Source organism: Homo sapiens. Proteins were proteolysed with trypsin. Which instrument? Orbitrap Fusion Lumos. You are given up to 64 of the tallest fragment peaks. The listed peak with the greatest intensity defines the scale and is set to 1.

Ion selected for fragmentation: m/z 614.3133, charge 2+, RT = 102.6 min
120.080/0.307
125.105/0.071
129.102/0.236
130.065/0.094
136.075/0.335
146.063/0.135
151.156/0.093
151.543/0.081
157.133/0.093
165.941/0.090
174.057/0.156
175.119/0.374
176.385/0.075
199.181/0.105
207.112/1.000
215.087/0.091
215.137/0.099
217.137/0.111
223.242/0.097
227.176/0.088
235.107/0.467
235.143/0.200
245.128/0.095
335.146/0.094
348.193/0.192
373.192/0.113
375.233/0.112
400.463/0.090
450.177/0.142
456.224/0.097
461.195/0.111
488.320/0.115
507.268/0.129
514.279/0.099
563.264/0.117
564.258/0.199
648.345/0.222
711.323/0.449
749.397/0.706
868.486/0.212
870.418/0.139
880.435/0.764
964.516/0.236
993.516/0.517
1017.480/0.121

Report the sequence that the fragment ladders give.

From precursor m/z 614.3133 and charge 2+, the neutral mass comes to 1226.612 Da.

y-ion series, C-terminus onward, starting at 19.018 (water plus a proton):
y1 175.119: +156.101 = R
y3 375.233: +200.114 = a gap that could be L/I + S, or T + V
y4 488.320: +113.087 = L/I
y5 648.345: +160.025 = C(+57.02)
y6 749.397: +101.052 = T
y7 880.435: +131.038 = M
y8 993.516: +113.081 = L/I
From the last y ion up to MH+: 234.10 = a gap that could be A + Y, or F + S, or H + P

The b ions, taken from the N-terminus, build up from a proton (1.007):
b2 235.107: +234.100 = a gap that could be A + Y, or F + S, or H + P
b3 348.193: +113.086 = L/I

These steps get as far as (234.100 Da)LMTC(+57.02)L(200.114 Da)R, leaving the gaps open. L stands for leucine or isoleucine, which have the same mass.

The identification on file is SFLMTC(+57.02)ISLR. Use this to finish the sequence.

The gap of 234.100 is SF, calculated 234.100.
The gap of 200.114 is SL, calculated 200.116.
The peptide's calculated mass is 1226.615 Da.

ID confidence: very strong, 99%
Marked peaks: 175.119 y(1)+; 375.233 y(3)+; 488.320 y(4)+; 648.345 y(5)+; 749.397 y(6)+; 880.435 y(7)+; 993.516 y(8)+; 235.107 b(2)+; 348.193 b(3)+; 207.112 a(2)+; 120.080 imm. F